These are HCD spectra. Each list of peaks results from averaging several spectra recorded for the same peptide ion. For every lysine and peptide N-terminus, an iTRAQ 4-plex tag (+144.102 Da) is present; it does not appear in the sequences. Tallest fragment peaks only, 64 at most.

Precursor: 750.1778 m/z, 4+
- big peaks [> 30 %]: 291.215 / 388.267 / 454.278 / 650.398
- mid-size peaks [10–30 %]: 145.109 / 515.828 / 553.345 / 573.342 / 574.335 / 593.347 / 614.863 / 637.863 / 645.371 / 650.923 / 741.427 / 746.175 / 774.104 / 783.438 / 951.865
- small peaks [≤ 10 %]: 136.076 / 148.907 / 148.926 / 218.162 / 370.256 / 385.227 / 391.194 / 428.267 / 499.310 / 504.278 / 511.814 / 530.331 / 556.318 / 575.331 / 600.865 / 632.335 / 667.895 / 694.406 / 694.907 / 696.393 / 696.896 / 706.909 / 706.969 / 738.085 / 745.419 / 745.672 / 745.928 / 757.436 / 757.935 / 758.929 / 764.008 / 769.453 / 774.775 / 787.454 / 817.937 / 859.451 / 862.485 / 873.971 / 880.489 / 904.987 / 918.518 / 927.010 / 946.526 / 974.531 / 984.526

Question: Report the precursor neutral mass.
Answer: 2996.682 Da. Working: subtract the proton mass 1.00728 from the m/z, then multiply by 4.

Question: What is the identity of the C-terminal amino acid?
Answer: It is lysine (K).

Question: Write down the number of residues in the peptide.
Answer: It contains 20 residues.

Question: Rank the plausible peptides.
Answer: TISQALKDELEFFQKHPVYK
Conf.: 99%
Next best: nothing close

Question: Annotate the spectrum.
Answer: y1 +K at 291.215; y2 +Y at 454.278; y3 +V at 553.345; y4 +P at 650.398; y5 +H at 787.454; y6 2+ +K at 530.331; y8 2+ +FQ at 667.895; y9 2+ +F at 741.427; y11 2+ +LE at 862.485; y11 3+ at 575.331; y12 2+ +E at 927.010; y13 2+ +D at 984.526; y18 3+ at 880.489; b4 at 574.335; b5 +A at 645.371; b7 2+ +LK at 515.828; b8 2+ +D at 573.342; b9 2+ +E at 637.863; b10 2+ +L at 694.406; b11 2+ +E at 758.929; b16 3+ at 783.438; b3-H2O at 428.267; b4-H2O at 556.318; a1 at 218.162; parent-H2O 4+ at 745.672; parent-NH3 4+ at 745.928; Imm-Y at 136.076; intact tag at 145.109; b10 2+ iso1 at 694.907; parent-NH3 4+ iso1 at 746.175